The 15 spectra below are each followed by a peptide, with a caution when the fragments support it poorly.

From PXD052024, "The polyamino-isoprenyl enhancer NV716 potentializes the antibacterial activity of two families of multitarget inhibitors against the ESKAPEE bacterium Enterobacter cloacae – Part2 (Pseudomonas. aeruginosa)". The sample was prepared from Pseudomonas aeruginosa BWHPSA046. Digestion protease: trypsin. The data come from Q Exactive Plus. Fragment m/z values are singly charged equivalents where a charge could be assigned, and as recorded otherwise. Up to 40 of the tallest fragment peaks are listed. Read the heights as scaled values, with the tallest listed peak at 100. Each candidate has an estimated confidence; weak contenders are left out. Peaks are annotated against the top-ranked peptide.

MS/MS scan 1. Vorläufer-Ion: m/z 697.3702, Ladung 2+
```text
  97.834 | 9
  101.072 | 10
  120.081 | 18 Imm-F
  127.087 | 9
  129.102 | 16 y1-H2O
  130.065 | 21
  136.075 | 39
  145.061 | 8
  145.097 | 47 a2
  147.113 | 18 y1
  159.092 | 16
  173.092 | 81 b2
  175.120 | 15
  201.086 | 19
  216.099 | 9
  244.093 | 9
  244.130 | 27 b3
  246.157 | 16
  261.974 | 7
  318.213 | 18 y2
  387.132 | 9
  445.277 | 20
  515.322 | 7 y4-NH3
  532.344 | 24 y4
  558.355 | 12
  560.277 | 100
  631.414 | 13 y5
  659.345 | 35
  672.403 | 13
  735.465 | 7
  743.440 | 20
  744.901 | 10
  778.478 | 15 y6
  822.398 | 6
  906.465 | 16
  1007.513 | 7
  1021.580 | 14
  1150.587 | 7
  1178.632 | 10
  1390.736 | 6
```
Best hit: TAAENEFVTLK[Carbamyl]K - 90%
Mods: carbamylation on K11 | Intensity explained: 37% | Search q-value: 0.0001

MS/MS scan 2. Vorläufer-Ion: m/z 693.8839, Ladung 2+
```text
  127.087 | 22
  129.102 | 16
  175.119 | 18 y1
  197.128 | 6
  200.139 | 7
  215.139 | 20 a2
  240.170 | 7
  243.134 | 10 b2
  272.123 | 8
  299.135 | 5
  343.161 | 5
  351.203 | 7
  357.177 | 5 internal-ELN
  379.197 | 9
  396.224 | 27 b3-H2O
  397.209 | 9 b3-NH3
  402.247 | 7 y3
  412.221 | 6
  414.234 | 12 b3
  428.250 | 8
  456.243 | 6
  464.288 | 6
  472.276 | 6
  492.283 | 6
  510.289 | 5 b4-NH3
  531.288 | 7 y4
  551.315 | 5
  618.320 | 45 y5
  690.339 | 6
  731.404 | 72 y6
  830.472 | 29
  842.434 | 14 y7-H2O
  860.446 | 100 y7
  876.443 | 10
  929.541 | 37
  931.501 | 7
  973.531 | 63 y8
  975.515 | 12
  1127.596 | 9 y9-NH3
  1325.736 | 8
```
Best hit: EIK[Carbamyl]IEISELNR - 85%
Mods: carbamylation on K3 | Intensity explained: 64% | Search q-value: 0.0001

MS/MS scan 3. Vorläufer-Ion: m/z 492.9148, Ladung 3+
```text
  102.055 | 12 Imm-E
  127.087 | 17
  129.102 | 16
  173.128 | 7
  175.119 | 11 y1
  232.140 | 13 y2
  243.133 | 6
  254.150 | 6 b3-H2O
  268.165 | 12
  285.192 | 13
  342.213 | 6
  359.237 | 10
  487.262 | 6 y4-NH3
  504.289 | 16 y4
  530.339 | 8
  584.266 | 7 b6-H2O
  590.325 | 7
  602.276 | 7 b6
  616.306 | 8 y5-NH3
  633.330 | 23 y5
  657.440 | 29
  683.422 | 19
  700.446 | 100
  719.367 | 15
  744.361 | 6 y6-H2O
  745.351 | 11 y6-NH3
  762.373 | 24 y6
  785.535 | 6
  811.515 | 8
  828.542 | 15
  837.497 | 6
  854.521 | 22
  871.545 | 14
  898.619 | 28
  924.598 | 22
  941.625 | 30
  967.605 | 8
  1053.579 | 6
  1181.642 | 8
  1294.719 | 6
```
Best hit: ASLENSLEETK[Carbamyl]GR - 90%
Mods: carbamylation on K11 | Intensity explained: 25% | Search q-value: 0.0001

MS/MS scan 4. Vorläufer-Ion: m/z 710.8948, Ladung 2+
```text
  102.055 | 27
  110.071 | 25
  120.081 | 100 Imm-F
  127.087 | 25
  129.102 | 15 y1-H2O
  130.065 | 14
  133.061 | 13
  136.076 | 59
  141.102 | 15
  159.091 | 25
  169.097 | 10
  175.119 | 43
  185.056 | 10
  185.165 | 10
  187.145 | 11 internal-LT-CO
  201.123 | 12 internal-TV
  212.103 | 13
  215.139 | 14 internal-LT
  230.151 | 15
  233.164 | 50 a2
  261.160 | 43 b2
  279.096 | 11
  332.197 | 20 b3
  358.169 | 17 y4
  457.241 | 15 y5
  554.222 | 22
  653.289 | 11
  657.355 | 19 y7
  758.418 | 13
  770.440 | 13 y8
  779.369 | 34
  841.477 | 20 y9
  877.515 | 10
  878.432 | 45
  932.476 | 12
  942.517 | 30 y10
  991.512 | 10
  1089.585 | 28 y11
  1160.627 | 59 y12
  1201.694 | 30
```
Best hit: IFAFTALTVVGD[Dehydrated]GK - 80%

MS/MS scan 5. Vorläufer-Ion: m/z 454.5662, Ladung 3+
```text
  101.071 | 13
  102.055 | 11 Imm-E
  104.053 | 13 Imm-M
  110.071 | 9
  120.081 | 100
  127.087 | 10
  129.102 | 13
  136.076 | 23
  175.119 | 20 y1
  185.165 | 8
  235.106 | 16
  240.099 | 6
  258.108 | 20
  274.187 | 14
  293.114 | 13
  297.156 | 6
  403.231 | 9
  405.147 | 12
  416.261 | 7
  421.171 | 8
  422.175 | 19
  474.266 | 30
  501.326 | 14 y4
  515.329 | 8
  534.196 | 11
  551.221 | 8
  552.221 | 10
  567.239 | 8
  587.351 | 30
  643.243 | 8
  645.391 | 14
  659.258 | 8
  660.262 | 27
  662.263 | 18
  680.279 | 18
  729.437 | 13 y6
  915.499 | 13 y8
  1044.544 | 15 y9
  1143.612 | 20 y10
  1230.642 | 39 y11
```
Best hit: MSVEADIN[Deamidated]GLRR - 90%
Mods: deamidation on N8 | Intensity explained: 24%

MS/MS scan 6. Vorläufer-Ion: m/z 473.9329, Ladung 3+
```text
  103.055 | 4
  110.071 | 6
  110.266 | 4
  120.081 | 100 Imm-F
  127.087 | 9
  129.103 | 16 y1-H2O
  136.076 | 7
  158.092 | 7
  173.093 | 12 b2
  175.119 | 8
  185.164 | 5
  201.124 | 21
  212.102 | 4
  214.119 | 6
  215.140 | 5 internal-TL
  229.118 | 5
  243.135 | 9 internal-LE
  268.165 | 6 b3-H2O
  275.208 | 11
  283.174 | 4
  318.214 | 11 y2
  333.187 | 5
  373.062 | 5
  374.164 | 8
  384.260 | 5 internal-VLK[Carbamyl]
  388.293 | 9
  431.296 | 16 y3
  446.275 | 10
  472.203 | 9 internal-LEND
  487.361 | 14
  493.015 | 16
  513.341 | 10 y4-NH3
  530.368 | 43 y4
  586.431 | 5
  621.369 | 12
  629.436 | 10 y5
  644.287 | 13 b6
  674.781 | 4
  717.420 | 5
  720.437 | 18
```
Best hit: ATLENDFVVLK[Carbamyl]K - 85%; ATLENDFVVLKK[Carbamyl] - 5%
Same sequence; the site is what is uncertain.
Mods: carbamylation on K11 | Intensity explained: 55% | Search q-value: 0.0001

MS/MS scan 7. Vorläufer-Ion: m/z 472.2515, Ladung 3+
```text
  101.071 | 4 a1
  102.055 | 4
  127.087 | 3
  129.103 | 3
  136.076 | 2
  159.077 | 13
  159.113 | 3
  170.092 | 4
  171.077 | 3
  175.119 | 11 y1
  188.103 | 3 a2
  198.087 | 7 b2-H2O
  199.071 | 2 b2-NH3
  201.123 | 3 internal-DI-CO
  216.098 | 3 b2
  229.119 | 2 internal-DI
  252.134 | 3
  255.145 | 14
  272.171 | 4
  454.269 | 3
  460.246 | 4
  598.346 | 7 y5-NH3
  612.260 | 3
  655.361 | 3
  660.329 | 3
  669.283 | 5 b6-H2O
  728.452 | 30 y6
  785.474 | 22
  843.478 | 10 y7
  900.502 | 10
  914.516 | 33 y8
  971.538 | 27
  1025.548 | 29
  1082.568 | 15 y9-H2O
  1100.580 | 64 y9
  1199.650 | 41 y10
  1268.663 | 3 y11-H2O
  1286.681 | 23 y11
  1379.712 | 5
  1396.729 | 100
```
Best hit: QSVE[Carbamidomethyl]ADINGLRR - 40%; QSVEAD[Carbamidomethyl]INGLRR - 30%
Same sequence; the site is what is uncertain.

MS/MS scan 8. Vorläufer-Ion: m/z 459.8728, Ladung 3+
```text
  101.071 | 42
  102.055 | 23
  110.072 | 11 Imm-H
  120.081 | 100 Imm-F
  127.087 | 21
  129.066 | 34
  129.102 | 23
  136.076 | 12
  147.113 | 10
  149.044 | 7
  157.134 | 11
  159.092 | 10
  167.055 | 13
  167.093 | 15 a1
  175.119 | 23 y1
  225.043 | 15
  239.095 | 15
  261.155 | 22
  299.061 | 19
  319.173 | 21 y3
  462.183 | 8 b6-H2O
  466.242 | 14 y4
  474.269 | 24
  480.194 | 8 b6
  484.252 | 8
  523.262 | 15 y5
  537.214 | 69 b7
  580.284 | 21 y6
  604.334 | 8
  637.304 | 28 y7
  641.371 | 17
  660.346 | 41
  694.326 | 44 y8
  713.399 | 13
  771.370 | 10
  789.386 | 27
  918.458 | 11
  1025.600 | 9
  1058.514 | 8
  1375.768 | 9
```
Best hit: [Carbamidomethyl]-HGGGGGGFGGGGFGSR - 40%; H[Carbamidomethyl]GGGGGGFGGGGFGSR - 30%
Same sequence; the site is what is uncertain.

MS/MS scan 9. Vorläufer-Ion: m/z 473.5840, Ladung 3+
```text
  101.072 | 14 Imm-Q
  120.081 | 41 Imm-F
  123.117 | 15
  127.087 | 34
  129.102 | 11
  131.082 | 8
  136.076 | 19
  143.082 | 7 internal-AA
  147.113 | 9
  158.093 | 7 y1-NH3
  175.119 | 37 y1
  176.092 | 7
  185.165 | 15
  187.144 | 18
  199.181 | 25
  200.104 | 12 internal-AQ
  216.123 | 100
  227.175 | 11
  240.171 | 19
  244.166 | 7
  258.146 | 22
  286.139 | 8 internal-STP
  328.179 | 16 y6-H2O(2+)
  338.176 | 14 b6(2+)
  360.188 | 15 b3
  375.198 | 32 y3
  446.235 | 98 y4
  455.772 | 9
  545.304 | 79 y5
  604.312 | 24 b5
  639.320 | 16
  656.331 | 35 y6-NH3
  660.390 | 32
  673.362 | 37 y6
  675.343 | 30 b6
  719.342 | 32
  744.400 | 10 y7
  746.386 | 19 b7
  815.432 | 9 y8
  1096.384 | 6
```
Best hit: K[Carbamyl]STPFAAQVAAER - 35%; [Carbamyl]-KSTPFAAQVAAER - 35%
Same sequence; the site is what is uncertain.

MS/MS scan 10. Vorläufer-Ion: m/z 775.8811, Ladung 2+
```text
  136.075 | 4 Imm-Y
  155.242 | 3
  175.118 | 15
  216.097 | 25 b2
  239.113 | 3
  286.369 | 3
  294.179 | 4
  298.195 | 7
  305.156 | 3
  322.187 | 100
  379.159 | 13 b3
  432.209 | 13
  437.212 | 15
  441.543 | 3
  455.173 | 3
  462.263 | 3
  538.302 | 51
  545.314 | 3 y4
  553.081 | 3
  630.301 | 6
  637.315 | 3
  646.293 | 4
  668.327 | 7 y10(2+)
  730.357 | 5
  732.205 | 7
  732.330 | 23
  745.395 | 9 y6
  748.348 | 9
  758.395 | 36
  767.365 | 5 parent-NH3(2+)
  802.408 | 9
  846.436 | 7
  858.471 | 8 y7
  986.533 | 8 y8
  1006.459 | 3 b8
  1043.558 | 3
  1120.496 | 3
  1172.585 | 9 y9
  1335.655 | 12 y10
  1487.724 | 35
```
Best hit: SQYE[Carbamidomethyl]QLAEQNRK - 75%

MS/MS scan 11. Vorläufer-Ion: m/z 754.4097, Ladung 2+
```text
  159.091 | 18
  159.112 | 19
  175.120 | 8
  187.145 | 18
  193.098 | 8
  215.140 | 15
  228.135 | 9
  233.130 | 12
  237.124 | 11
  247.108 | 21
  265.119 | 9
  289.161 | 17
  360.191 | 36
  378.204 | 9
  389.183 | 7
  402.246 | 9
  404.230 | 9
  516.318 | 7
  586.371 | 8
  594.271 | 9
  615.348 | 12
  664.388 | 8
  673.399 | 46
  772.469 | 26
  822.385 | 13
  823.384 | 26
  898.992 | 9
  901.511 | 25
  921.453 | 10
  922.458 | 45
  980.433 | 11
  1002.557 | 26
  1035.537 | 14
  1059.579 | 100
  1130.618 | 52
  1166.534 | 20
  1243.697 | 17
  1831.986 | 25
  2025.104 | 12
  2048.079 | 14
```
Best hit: no peptide assigned

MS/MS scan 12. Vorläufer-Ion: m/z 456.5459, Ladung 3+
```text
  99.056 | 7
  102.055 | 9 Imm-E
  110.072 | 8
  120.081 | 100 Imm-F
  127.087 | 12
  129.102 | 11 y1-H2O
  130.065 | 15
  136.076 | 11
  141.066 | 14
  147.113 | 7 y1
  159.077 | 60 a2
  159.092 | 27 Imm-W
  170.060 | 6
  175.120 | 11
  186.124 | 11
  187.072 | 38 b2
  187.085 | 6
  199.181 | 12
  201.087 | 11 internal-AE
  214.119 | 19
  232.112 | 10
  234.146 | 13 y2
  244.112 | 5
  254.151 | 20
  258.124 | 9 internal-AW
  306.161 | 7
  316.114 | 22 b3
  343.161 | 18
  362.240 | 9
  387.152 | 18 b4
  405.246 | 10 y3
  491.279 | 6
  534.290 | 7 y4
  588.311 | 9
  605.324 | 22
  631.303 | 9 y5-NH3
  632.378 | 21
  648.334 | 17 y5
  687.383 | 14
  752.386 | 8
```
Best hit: DAEAWFNEK[Carbamyl]SK - 90%
Mods: carbamylation on K9 | Intensity explained: 57% | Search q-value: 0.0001

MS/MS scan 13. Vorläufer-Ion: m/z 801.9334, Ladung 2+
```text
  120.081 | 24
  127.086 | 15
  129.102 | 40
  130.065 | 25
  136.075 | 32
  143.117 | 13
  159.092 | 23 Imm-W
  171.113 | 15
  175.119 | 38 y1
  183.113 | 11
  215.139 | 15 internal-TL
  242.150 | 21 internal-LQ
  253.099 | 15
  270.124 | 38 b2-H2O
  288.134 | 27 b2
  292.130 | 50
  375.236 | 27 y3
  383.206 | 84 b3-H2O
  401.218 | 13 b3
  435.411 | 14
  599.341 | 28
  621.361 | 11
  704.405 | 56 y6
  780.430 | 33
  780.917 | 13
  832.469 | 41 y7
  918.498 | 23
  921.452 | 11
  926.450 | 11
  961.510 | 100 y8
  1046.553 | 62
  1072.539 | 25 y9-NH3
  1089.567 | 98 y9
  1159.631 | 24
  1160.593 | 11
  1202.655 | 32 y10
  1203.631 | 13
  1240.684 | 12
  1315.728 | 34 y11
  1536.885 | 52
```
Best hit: WTLLQEQGTK[Carbamyl]TVR - 90%
Mods: carbamylation on K10 | Intensity explained: 55% | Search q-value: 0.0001

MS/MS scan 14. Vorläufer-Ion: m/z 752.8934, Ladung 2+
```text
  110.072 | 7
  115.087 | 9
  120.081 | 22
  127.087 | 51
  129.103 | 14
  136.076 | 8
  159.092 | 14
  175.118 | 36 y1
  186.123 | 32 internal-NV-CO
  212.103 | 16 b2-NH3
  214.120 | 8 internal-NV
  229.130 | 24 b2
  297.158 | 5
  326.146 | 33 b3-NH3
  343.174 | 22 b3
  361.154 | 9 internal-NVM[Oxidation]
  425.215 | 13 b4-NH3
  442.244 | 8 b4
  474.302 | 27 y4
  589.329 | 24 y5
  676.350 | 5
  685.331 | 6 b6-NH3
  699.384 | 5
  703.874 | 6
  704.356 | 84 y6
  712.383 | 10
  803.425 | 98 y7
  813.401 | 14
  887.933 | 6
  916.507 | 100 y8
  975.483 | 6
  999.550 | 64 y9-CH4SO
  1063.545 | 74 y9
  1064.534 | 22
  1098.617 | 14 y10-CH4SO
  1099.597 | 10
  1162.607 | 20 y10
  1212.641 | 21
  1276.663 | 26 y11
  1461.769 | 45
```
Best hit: GK[Carbamyl]NVM[Oxidation]LVDDSIVR - 85%
Mods: carbamylation on K2 and oxidation on M5 | Intensity explained: 72%

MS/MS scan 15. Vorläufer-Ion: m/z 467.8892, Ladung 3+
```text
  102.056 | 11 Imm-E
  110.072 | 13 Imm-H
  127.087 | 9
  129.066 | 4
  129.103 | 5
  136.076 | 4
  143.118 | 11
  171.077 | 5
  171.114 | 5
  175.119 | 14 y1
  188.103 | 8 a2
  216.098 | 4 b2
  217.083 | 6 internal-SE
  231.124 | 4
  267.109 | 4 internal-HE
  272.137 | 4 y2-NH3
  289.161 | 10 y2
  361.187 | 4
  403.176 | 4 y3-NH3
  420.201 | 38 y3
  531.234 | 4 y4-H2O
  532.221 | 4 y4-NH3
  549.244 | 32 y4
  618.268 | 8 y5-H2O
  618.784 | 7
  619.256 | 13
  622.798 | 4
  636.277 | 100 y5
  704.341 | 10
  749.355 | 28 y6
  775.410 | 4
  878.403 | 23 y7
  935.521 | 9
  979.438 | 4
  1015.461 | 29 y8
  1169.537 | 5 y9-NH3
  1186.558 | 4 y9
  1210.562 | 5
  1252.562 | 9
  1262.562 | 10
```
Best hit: NTK[Carbamyl]HEISEMNR - 90%
Mods: carbamylation on K3 | Intensity explained: 74% | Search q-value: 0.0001